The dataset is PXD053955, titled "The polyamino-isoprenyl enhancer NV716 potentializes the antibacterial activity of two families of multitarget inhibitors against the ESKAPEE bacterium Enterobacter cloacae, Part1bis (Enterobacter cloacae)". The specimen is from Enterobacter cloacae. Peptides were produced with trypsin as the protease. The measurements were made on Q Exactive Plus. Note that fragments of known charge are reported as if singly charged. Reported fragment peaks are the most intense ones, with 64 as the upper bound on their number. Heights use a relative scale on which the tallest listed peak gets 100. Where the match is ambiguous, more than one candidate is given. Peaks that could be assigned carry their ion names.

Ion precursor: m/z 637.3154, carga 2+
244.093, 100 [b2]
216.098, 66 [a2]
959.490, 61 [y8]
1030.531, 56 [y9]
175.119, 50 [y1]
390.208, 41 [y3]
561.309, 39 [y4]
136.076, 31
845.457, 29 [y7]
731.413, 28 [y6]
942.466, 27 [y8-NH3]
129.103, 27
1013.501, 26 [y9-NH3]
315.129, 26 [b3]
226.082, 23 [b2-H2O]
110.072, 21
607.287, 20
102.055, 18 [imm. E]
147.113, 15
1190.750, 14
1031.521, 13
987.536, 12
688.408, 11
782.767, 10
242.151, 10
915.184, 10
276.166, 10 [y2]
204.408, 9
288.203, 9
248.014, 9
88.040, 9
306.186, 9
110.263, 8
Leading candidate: NEANNGLK(+43.01)NTR
Certainty: 0.90
PTMs: carbamylation on K8
Chemical formula: C49H84N20O20
Error: -0.6 ppm
Matched intensity: 71%
Neutral mass: 1272.616 Da